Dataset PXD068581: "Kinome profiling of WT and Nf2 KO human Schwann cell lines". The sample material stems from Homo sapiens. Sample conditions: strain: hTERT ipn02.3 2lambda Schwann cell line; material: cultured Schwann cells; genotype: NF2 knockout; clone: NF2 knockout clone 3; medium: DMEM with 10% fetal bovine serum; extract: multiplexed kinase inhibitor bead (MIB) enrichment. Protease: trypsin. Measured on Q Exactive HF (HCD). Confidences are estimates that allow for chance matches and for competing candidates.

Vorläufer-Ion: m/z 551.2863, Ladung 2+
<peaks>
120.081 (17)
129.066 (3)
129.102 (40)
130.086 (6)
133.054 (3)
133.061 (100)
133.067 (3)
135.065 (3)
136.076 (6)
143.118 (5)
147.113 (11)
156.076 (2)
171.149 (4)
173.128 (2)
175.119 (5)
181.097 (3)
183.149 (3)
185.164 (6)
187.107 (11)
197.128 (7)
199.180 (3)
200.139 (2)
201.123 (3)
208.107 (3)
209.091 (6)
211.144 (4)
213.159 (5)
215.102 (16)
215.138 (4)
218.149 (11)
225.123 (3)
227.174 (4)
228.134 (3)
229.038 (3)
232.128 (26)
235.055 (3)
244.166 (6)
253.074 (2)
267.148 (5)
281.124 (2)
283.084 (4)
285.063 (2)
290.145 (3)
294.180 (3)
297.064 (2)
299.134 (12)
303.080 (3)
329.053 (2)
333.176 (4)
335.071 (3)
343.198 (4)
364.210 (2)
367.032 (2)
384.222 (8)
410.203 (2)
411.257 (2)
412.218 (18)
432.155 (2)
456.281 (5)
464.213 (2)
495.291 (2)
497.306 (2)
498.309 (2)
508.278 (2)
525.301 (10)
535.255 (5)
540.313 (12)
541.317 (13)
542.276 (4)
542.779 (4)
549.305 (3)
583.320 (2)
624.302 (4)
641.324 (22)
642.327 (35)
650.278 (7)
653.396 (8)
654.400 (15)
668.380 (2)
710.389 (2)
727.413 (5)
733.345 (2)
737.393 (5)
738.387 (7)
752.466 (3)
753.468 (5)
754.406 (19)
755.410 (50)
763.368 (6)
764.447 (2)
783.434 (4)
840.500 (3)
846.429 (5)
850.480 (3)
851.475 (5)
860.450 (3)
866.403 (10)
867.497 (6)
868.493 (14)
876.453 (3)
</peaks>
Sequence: QPILDAMDAK, 0.90
Modifications: none; Formula: C47H80N12O16S; Calculated mass: 1100.5536 Da; Matched intensity: 17%; Backbone bonds with an ion: 8 of 9; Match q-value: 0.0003; Protein match: Serine/threonine-protein kinase 3 (STK3, Q13188); Residues: 475-484; Taxon: Homo sapiens; Observed mass: 1100.558 Da; Residues whose order the peaks leave open: Q1-P2
What each peak is:
147.11  y1
218.15  y2
333.18  y3
464.21  y4
535.26  y5
650.28  y6
763.37  y7
876.45  y8
129.10  y1-H2O
130.09  y1-NH3
200.14  y2-H2O
201.12  y2-NH3
208.11  b2-H2O
209.09  b2-NH3
549.31  b5-H2O
866.40  b8-H2O
542.28  prec-H2O²⁺
542.78  prec-NH3²⁺